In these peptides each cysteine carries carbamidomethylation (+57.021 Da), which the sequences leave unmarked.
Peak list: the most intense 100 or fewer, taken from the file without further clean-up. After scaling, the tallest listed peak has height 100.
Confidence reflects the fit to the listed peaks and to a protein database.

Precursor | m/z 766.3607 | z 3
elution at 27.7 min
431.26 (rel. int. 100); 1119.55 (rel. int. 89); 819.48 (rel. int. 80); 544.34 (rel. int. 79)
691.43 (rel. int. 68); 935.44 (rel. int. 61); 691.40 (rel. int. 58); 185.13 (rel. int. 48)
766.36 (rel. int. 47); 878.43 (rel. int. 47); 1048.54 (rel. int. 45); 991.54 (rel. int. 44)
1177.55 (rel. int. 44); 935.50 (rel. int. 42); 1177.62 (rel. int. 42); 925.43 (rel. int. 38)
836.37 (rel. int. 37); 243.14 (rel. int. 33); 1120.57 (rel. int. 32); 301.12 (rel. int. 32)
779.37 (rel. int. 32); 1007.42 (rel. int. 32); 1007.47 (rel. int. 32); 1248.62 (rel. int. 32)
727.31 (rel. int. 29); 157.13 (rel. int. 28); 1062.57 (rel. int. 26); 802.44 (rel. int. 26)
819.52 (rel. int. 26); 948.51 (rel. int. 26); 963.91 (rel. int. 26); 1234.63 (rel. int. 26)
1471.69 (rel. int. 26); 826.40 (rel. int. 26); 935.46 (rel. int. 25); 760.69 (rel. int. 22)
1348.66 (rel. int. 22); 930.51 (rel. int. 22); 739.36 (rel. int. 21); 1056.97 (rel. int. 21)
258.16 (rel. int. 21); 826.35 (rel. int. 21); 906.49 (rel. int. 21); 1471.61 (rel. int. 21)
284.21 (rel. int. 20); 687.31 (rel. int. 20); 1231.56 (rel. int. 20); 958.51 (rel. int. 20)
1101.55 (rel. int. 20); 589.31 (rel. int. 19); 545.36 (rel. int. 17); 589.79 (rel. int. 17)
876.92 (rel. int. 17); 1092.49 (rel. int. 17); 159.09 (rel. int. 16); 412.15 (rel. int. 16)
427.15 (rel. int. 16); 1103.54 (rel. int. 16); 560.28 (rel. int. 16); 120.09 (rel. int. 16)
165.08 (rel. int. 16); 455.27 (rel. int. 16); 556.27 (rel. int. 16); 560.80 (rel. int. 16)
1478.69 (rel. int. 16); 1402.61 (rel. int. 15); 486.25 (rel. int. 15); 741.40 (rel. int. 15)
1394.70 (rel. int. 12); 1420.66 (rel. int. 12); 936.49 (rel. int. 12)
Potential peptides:
- IAVSGGGNAVCEAWVYEYSHK 0.90
Molecular formula: C102H149N27O32S | Calculated monoisotopic mass: 2296.0583 Da | Error: +0.9 ppm | Explained intensity: 24% | Bonds covered: 9 of 20 | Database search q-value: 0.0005 | From protein: TROVE domain-containing protein (T265_00630, A0A075A2B9) | Neutral mass: 2296.060 Da | Stretches of unproven order: G6-V10, C11-A13, Y16-K21
Ion assignments:
mz,ion
157.13,a2
185.13,b2
284.21,b3
556.27,y8++
727.31,y11-H2O++
760.69,parent-NH3+++
766.36,parent+++
826.35,y6
826.40,b10
925.43,y7
935.44,y16++
963.91,y17++
1007.42,y18++
1056.97,y19++
1092.49,y20++
1471.61,y11
1471.69,b15

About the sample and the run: The sample was obtained from Opisthorchis viverrini. The sample: material: 120k extracellular vesicles from adult worm excretory/secretory products; medium: RPMI 1640 with 1% glucose; extract: intravesicular cargo proteins (sonication release); fraction: gel slice 3. Protein digestion was performed with trypsin. These spectra were measured on TripleTOF 6600.